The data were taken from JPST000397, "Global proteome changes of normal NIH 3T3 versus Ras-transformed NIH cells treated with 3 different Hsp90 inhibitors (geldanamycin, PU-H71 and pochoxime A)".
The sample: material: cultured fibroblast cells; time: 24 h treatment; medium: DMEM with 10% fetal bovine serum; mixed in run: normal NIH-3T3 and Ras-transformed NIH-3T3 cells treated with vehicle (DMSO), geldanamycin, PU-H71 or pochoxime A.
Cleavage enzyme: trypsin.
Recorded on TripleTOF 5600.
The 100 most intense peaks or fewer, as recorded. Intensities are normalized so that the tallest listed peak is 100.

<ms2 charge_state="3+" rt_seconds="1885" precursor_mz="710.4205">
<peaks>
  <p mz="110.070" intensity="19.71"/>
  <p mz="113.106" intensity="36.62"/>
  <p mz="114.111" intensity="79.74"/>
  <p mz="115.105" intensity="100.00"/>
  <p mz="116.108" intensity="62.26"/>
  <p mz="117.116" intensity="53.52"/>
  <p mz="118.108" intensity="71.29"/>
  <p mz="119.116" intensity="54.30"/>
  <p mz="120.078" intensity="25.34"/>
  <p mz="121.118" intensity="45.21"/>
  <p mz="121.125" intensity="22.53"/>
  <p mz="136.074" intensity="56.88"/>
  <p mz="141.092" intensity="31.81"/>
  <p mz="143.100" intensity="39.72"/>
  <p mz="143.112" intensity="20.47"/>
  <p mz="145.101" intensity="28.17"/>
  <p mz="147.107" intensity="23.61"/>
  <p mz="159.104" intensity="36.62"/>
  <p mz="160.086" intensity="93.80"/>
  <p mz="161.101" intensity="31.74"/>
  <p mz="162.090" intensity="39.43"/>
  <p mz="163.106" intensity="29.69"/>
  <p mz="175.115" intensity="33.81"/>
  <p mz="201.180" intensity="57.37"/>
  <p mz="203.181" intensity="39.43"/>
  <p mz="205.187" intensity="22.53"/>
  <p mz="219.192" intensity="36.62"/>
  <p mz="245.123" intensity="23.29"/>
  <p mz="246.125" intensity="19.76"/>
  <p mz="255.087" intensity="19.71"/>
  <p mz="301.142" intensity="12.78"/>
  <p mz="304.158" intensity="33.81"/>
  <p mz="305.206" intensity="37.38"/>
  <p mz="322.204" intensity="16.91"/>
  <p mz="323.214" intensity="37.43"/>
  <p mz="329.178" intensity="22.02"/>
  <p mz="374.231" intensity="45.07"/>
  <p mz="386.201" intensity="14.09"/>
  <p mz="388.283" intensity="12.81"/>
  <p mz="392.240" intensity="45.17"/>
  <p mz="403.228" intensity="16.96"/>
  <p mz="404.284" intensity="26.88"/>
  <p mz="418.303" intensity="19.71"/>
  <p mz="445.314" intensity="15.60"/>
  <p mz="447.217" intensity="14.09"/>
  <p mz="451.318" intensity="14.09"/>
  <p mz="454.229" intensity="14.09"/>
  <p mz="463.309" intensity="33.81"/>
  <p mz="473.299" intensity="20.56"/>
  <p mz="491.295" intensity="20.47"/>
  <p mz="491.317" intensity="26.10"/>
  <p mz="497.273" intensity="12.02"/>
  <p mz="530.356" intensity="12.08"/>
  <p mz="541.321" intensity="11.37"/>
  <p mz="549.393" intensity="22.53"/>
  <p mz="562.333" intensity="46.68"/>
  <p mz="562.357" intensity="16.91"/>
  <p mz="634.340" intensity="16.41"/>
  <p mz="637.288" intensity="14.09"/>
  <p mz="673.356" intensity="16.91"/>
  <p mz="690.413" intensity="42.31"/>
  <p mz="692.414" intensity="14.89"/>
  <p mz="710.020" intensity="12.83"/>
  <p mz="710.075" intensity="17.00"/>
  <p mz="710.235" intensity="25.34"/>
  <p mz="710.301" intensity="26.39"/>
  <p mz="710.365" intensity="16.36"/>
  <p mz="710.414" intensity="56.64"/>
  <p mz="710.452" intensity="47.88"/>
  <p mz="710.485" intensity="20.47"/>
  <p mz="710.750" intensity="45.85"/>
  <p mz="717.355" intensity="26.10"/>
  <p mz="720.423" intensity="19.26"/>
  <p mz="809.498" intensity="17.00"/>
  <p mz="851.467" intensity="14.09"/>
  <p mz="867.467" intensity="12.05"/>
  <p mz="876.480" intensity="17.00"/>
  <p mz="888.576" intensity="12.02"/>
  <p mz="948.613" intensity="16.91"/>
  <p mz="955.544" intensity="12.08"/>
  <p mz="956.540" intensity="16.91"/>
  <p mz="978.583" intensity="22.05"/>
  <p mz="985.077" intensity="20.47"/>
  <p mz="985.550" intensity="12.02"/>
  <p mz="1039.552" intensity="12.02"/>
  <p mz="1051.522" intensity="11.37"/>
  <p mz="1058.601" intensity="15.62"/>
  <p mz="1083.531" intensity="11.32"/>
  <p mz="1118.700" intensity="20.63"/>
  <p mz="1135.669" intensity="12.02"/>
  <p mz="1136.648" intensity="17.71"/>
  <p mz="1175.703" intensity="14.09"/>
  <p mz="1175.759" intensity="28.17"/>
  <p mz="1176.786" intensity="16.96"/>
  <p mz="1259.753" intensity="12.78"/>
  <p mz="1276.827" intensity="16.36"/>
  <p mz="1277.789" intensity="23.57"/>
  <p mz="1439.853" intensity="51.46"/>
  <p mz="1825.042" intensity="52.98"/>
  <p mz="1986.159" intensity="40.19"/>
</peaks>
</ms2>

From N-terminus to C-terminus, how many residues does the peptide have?
Residues: 14.

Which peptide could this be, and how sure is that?
[iTRAQ8plex]-SVAQYTGGIIK[iTRAQ8plex]VER
How sure: firm

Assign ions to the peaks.
ion	m/z
reporter ion	113.106
reporter ion	114.111
reporter ion	115.105
reporter ion	116.108
reporter ion	117.116
reporter ion	118.108
reporter ion	119.116
reporter ion	121.118
imm(Y)	136.074
y2	304.158
int. TGGI	329.178
y3-NH3	386.201
b1	392.240
y3	403.228
a2	463.309
b2-H2O	473.299
b2	491.317
b3	562.357
b4	690.413
y10++	720.423
y5	948.613
b8-NH3	1051.522
y7	1118.700
y8	1175.759
y9-NH3	1259.753
y10	1439.853

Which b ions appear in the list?
b1, b2, b3 and b4.